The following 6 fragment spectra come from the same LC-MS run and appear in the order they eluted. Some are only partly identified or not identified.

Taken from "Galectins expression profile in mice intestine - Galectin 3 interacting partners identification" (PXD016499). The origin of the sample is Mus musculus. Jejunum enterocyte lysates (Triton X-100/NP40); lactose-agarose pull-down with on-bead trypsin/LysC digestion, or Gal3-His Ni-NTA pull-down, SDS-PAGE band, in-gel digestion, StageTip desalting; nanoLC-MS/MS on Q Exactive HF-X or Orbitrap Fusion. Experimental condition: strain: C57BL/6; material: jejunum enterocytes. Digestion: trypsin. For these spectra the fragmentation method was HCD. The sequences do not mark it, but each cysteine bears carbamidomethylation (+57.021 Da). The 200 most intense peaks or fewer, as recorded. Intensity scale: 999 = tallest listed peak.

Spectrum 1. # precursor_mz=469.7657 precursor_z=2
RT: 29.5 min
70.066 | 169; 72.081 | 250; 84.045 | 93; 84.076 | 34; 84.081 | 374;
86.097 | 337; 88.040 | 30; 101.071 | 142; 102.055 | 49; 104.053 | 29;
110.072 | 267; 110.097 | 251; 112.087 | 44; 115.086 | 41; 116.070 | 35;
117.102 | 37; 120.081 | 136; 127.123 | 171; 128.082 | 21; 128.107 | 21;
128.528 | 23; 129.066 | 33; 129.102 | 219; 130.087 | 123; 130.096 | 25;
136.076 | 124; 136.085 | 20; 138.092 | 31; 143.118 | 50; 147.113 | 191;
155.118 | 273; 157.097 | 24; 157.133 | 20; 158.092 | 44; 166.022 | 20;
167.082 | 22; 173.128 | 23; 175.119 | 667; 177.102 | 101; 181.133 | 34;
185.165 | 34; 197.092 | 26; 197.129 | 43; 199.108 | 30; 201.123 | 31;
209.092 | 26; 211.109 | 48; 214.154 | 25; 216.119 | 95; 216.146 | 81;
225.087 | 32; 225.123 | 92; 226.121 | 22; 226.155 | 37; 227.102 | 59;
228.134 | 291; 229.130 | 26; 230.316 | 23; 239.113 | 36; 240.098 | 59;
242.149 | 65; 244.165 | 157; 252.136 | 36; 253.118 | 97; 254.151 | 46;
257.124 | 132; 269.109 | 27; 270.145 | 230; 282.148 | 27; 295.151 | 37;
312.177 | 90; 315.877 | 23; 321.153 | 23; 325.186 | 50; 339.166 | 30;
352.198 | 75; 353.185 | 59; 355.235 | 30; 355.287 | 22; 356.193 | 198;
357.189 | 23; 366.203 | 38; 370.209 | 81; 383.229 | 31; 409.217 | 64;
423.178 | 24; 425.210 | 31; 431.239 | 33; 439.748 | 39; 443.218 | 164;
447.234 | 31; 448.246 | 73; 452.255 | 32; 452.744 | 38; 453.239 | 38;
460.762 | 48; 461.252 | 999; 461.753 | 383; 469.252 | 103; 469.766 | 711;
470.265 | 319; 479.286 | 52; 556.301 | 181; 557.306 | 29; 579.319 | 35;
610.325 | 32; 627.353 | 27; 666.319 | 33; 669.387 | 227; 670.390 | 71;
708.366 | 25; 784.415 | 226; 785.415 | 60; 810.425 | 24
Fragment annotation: 175.119 [y1 +R] | 312.177 [y2 +H] | 443.218 [y3 +M] | 556.301 [y4 +L] | 669.387 [y5 +I] | 784.415 [y6 +D] | 155.118 [b1 +(+26)-K] | 270.145 [b2 +D] | 383.229 [b3 +I] | 627.353 [b5 +LM] | 158.092 [y1-NH3] | 295.151 [y2-NH3] | 425.210 [y3-H2O] | 252.136 [b2-H2O] | 253.118 [b2-NH3] | 366.203 [b3-NH3] | 479.286 [b4-NH3] | 610.325 [b5-NH3] | 127.123 [a1] | 242.149 [a2] | 355.235 [a3] | 460.762 [prec-H2O++] | 461.252 [prec-NH3++] | 469.766 [prec++] | 269.109 [int(MH)] | 84.081 [Imm-K-NH3] | 86.097 [Imm-L/I] | 88.040 [Imm-D] | 104.053 [Imm-M] | 110.072 [Imm-H] | 112.087 [Imm-R-NH3] | 461.753 [prec-NH3++ isotope] | 470.265 [prec++ isotope] | 557.306 [y4 isotope] | 670.390 [y5 isotope] | 785.415 [y6 isotope]
Putative IDs:
#1 (+26)-KDILMHR (0.90)
Calculated monoisotopic mass: 937.5168 Da
Precursor error: +0.1 ppm
Matched intensity: 56%
Cleavages seen: 6 of 6
Species: Mus musculus
Order not fixed by the main ion series: none

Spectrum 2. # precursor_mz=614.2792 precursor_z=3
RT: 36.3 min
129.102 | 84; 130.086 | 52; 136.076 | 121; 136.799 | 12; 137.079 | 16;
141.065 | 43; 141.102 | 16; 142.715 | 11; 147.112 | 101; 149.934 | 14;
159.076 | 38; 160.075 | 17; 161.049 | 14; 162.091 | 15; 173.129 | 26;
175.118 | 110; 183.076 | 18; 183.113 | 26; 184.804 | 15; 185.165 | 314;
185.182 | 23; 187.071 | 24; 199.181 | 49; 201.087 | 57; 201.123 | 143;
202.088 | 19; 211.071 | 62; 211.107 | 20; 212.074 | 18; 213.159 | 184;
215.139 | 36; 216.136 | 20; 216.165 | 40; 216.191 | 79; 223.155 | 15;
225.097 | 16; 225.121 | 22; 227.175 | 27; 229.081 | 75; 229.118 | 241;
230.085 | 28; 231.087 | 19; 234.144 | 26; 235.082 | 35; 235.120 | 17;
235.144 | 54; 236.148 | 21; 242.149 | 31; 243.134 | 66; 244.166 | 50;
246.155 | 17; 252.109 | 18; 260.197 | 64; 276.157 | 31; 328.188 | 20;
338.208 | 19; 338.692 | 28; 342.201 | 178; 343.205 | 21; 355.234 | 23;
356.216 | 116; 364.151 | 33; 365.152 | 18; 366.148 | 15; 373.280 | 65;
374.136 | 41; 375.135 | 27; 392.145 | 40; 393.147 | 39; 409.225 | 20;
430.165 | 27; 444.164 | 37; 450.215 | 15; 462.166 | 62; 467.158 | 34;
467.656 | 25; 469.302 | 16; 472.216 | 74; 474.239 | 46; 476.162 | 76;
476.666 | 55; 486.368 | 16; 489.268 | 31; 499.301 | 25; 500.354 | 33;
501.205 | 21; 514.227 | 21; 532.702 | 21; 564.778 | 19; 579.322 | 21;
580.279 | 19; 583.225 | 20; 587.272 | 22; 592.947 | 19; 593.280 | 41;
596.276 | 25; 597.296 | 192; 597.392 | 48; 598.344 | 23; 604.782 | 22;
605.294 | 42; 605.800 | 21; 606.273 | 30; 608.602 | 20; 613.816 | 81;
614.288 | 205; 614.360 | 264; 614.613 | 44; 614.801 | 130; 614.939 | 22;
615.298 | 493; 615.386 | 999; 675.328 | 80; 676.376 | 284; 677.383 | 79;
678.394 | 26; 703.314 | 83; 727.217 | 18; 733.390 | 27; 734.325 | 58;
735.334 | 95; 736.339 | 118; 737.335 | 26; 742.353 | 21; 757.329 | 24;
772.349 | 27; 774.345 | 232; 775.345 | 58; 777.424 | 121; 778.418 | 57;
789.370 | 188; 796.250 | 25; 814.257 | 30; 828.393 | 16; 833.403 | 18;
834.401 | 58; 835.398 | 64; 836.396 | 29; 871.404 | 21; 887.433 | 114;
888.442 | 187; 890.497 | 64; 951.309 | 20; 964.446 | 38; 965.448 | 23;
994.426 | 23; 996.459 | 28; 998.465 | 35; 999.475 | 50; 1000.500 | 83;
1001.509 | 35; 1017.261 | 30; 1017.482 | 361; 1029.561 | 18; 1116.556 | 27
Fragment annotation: 175.118 [y1 +R] | 246.155 [y2 +A] | 579.322 [y5 +AVY] | 676.376 [y6 +P] | 338.692 [y6++] | 777.424 [y7 +T] | 890.497 [y8 +L] | 235.082 [b2 +HN(-nh3)] | 727.217 [b6] | 814.257 [b7 +S] | 951.309 [b8 +H] | 476.162 [b8++] | 532.702 [b9++ +L] | 583.225 [b10++ +T] | 796.250 [b7-H2O] | 467.158 [b8-H2O++] | 592.947 [prec-CH4SO+++] | 608.602 [prec-NH3+++] | 136.076 [Imm-Y] | 137.079 [Imm-Y isotope] | 467.656 [b8-H2O++ isotope] | 476.666 [b8++ isotope] | 677.383 [y6 isotope]
Putative IDs:
#1 HN(-nh3)NCM(ox)ASHLTPAVYAR (0.50)
#2 HNN(-nh3)CM(ox)ASHLTPAVYAR (0.25)
These differ only in where the modification sits.

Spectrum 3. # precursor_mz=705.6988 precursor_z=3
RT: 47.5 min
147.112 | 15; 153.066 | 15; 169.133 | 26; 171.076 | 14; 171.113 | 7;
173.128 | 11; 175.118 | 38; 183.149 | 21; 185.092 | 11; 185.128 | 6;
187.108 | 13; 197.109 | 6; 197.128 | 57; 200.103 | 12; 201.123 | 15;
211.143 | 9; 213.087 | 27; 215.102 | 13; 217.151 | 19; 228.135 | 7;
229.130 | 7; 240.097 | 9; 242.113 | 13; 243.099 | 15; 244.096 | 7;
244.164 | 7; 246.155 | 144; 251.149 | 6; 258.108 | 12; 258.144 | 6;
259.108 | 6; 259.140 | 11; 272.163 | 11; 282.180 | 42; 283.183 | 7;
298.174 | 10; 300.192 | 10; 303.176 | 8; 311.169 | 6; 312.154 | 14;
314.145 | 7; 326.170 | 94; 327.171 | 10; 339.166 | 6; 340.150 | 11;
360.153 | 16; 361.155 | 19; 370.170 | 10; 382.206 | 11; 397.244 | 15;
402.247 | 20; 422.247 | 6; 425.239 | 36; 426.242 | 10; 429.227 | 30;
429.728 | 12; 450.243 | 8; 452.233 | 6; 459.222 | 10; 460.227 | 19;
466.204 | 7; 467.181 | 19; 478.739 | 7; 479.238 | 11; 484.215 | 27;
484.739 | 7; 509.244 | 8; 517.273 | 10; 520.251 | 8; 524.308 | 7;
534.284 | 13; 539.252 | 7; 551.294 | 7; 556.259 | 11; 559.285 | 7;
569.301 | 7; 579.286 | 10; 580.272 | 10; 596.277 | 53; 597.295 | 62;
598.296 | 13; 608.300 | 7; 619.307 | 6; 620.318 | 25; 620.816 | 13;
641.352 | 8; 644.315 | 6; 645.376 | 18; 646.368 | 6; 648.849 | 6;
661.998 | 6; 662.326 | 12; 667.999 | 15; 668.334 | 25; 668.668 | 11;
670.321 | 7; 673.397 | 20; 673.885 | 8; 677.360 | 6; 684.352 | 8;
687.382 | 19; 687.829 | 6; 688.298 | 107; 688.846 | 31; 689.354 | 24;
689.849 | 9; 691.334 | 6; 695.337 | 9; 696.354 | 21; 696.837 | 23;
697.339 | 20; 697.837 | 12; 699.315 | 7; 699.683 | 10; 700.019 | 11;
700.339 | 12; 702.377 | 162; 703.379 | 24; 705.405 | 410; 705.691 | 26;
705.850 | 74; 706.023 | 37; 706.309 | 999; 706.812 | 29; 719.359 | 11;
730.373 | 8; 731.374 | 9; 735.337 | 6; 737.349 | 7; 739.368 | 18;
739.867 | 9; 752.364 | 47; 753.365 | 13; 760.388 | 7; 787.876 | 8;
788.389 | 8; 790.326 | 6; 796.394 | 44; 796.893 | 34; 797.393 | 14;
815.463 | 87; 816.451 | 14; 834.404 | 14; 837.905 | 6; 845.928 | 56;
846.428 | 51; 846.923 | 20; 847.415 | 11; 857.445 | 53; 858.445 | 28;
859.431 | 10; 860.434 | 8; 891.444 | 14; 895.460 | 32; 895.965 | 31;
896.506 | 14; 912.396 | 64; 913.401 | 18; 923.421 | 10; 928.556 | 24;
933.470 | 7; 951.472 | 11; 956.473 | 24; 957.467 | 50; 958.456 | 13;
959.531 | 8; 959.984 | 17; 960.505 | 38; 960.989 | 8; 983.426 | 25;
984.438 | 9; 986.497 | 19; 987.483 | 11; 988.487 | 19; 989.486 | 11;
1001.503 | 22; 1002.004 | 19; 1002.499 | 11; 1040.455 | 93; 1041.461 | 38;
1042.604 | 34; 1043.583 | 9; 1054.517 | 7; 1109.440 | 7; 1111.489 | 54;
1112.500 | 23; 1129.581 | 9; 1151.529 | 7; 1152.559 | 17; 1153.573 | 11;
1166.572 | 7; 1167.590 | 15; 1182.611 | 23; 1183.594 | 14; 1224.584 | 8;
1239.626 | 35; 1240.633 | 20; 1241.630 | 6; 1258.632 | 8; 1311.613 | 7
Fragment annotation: 175.118 [y1 +R] | 402.247 [y3 +NI] | 517.273 [y4 +D] | 259.140 [y4++] | 760.388 [y6 +DK] | 857.445 [y7 +P] | 429.227 [y7++] | 986.497 [y8 +E] | 1182.611 [y10 +PV] | 1239.626 [y11 +G] | 620.318 [y11++] | 688.846 [y12++ +H] | 739.368 [y13++ +T] | 796.394 [y14++ +N] | 845.928 [y15++ +V] | 895.460 [y16++ +V] | 959.984 [y17++ +E] | 988.487 [y18++ +G] | 197.128 [b2 +(+26)-LG] | 326.170 [b3 +E] | 425.239 [b4 +V] | 524.308 [b5 +V] | 933.470 [b9] | 1258.632 [b12 +PVE] | 484.739 [y8-H2O++] | 730.373 [y13-H2O++] | 787.876 [y14-NH3++] | 951.472 [y17-NH3++] | 859.431 [b8-NH3] | 169.133 [a2] | 298.174 [a3] | 397.244 [a4] | 327.171 [b3 isotope] | 426.242 [b4 isotope] | 429.728 [y7++ isotope] | 620.816 [y11++ isotope] | 689.354 [y12++ isotope] | 689.849 [y12++ 2nd isotope] | 739.867 [y13++ isotope] | 796.893 [y14++ isotope] | 797.393 [y14++ 2nd isotope] | 846.428 [y15++ isotope] | 846.923 [y15++ 2nd isotope] | 858.445 [y7 isotope] | 860.434 [b8-NH3 isotope] | 895.965 [y16++ isotope] | 1240.633 [y11 isotope] | 1241.630 [y11 2nd isotope]
Putative IDs:
#1 (+26)-LGEVVNTHGPVEPDKDNIR (0.75)

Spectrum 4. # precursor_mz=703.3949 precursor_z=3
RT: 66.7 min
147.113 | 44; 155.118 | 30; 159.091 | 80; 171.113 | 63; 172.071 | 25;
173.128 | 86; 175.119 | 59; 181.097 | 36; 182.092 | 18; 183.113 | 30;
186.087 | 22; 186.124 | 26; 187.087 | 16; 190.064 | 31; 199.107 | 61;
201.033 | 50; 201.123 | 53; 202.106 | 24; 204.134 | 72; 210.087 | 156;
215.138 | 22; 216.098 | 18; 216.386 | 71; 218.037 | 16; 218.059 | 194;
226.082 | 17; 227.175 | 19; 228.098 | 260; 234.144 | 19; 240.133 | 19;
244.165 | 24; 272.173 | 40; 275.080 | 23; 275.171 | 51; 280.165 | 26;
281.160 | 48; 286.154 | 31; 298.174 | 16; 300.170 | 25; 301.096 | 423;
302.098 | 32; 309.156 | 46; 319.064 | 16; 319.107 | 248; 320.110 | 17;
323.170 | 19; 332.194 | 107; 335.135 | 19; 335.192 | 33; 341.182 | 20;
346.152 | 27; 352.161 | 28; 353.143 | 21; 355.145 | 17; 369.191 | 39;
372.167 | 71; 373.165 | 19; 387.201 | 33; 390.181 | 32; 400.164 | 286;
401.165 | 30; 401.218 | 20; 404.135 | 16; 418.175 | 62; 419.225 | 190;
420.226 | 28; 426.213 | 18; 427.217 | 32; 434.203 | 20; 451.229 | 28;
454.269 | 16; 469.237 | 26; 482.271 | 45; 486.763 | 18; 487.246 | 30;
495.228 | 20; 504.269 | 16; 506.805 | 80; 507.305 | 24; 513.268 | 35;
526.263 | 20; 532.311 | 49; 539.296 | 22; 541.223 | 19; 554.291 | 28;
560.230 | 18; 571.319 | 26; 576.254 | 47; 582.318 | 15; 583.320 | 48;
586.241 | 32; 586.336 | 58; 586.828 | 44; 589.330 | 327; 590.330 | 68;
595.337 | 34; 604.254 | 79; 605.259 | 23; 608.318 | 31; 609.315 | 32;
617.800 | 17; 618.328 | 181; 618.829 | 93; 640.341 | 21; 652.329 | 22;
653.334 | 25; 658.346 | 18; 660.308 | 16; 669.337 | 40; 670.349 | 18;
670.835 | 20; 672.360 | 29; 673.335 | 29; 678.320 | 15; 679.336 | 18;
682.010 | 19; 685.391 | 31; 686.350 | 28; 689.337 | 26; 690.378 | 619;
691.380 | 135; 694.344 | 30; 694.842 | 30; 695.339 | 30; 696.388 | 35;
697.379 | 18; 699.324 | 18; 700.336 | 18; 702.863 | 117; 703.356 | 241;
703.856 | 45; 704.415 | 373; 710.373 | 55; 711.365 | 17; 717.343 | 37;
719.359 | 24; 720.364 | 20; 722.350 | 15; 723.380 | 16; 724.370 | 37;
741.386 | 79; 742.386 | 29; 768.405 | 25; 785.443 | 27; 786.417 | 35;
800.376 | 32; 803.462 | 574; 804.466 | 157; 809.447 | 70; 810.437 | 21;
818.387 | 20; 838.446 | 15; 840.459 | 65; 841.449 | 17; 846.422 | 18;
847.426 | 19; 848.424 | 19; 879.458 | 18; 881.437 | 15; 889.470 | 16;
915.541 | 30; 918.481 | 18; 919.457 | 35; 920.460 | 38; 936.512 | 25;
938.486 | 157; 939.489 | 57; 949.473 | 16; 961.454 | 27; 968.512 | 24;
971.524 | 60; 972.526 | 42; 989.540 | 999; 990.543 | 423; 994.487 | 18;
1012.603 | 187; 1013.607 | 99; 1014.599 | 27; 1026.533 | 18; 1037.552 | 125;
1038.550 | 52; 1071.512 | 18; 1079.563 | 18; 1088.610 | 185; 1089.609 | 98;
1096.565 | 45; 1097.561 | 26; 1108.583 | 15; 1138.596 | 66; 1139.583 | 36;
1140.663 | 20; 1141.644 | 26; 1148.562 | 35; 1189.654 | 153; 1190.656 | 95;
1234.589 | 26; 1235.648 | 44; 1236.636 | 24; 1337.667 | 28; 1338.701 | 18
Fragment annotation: 147.113 [y1 +K] | 204.134 [y2 +G] | 915.541 [y9] | 1012.603 [y10 +P] | 506.805 [y10++] | 1140.663 [y12 +GA] | 583.320 [b6] | 670.349 [b7 +S] | 741.386 [b8 +A] | 840.459 [b9 +V] | 968.512 [b10 +Q] | 513.268 [b11++ +G] | 1096.565 [b12 +A] | 1337.667 [b15 +PGS] | 669.337 [b15++] | 186.124 [y2-H2O] | 280.165 [b3-NH3] | 652.329 [b7-H2O] | 653.334 [b7-NH3] | 723.380 [b8-H2O] | 724.370 [b8-NH3] | 504.269 [b11-H2O++] | 1079.563 [b12-NH3] | 710.373 [b16-NH3++] | 697.379 [prec-H2O+++] | 507.305 [y10++ isotope] | 742.386 [b8 isotope] | 1013.607 [y10 isotope] | 1097.561 [b12 isotope]
Putative IDs:
#1 KPAASQSAVQGAPGSVLEILGK (0.65)

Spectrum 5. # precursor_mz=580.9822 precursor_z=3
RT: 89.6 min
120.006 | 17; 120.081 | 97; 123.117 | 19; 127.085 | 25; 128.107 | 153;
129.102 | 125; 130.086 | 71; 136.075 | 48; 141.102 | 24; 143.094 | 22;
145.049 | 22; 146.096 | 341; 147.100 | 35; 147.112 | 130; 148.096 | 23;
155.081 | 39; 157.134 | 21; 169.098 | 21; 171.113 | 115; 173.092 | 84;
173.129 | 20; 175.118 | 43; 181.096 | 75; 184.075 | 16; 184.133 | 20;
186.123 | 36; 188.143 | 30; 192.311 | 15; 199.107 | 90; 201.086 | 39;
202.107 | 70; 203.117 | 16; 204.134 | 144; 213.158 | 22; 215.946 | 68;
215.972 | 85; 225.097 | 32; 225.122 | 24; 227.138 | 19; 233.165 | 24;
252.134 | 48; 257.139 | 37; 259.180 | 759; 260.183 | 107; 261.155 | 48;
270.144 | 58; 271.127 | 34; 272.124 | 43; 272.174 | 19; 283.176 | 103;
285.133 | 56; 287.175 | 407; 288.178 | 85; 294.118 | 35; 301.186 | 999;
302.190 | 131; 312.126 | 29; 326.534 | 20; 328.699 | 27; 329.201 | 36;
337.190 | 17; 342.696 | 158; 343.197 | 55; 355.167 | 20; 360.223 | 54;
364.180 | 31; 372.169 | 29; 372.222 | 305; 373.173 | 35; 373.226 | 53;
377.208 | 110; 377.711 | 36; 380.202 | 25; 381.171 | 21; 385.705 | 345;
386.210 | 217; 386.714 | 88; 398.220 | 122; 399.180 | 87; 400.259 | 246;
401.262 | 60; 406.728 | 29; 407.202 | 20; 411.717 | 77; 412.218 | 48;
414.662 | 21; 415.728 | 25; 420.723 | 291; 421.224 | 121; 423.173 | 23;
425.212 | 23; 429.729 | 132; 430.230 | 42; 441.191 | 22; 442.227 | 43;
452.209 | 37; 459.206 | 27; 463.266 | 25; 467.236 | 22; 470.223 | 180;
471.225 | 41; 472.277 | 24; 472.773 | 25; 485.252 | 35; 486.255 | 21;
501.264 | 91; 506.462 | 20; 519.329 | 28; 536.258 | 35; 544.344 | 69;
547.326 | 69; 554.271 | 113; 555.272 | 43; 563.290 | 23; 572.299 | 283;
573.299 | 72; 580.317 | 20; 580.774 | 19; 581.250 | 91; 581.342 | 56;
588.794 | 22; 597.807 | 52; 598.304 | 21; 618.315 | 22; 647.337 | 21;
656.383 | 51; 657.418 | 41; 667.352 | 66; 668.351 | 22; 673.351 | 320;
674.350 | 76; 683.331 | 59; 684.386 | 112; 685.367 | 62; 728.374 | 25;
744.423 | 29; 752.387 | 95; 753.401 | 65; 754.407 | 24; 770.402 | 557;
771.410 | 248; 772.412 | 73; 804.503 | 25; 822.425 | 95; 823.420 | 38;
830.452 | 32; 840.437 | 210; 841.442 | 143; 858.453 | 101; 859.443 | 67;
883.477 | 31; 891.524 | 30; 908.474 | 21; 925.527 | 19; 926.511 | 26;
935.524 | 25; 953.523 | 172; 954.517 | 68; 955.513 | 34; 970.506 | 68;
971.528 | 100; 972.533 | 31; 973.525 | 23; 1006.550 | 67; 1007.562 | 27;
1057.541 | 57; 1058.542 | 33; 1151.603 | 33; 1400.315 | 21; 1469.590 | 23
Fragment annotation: 147.112 [y1 +K] | 204.134 [y2 +G] | 301.186 [y3 +P] | 372.222 [y4 +A] | 501.264 [y5 +E] | 572.299 [y6 +A] | 673.351 [y7 +T] | 770.402 [y8 +P] | 385.705 [y8++] | 883.477 [y9 +L] | 970.506 [y10 +S] | 1057.541 [y11 +S] | 597.807 [y12++ +H] | 287.175 [b2 +(+26)-LF] | 400.259 [b3 +I] | 547.326 [b4 +F] | 684.386 [b5 +H] | 342.696 [b5++] | 858.453 [b7 +SS] | 429.729 [b7++] | 971.528 [b8 +L] | 685.367 [b12++] | 129.102 [y1-H2O] | 130.086 [y1-NH3] | 186.123 [y2-H2O] | 283.176 [y3-H2O] | 752.387 [y8-H2O] | 753.401 [b6-H2O] | 377.208 [b6-H2O++] | 840.437 [b7-H2O] | 420.723 [b7-H2O++] | 953.523 [b8-H2O] | 259.180 [a2] | 519.329 [a4] | 830.452 [a7] | 127.085 [int(PG-CO)] | 141.102 [int(AP-CO)] | 155.081 [int(PG)] | 169.098 [int(AP)] | 171.113 [int(PT-CO)] | 173.092 [int(TA)] | 181.096 [int(PT-H2O)] | 199.107 [int(PT)] | 201.086 [int(AE)] | 225.097 [int(HS)] | 252.134 [int(PTA-H2O)] | 257.139 [int(FH-CO)] | 270.144 [int(PTA)] | 272.124 [int(AEA)] | 285.133 [int(FH)] | 373.173 [int(TAEA)] | 398.220 [int(IFH)] | 425.212 [int(HSSL)] | 470.223 [int(PTAEA)] | 485.252 [int(IFHS)] | 120.081 [Imm-F] | 260.183 [a2 isotope] | 288.178 [b2 isotope] | 302.190 [y3 isotope] | 343.197 [b5++ isotope] | 373.226 [y4 isotope] | 377.711 [b6-H2O++ isotope] | 386.210 [y8++ isotope] | 386.714 [y8++ 2nd isotope] | 401.262 [b3 isotope] | 421.224 [b7-H2O++ isotope] | 430.230 [b7++ isotope] | 471.225 [int(PTAEA) isotope] | 486.255 [int(IFHS) isotope] | 573.299 [y6 isotope] | 598.304 [y12++ isotope] | 674.350 [y7 isotope] | 754.407 [b6-H2O isotope] | 771.410 [y8 isotope] | 772.412 [y8 2nd isotope] | 841.442 [b7-H2O isotope] | 972.533 [b8 isotope] | 1058.542 [y11 isotope]
Putative IDs:
#1 (+26)-LFIFHSSLPTAEAPGK (0.85)
Calculated monoisotopic mass: 1739.9247 Da
Precursor error: +0.1 ppm
Matched intensity: 73%
Cleavages seen: 14 of 15
Species: Mus musculus
Order not fixed by the main ion series: L1-F2

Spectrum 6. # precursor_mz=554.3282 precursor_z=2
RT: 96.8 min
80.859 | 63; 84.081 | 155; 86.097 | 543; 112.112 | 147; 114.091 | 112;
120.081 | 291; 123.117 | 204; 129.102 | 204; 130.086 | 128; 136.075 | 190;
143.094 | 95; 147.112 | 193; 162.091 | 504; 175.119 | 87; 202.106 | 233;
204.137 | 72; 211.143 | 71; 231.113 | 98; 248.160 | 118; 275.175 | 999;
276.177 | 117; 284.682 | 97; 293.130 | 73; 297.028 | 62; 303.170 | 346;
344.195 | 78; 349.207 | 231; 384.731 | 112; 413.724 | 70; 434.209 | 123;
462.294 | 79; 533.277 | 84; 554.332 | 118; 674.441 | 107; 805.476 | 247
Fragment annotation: 147.112 [y1 +K] | 248.160 [y2 +T] | 349.207 [y3 +T] | 462.294 [y4 +I] | 674.441 [y6 +VL] | 805.476 [y7 +M] | 303.170 [b2 +(+26)-LY] | 434.209 [b3 +M] | 533.277 [b4 +V] | 129.102 [y1-H2O] | 130.086 [y1-NH3] | 112.112 [a1] | 275.175 [a2] | 231.113 [int(MV)] | 84.081 [Imm-K-NH3] | 86.097 [Imm-L/I] | 136.075 [Imm-Y] | 276.177 [a2 isotope]
Putative IDs:
#1 (+26)-LYMVLITTK (0.85)
Calculated monoisotopic mass: 1106.6410 Da
Precursor error: +0.8 ppm
Matched intensity: 64%
Cleavages seen: 7 of 8
Species: Mus musculus
Order not fixed by the main ion series: L1-Y2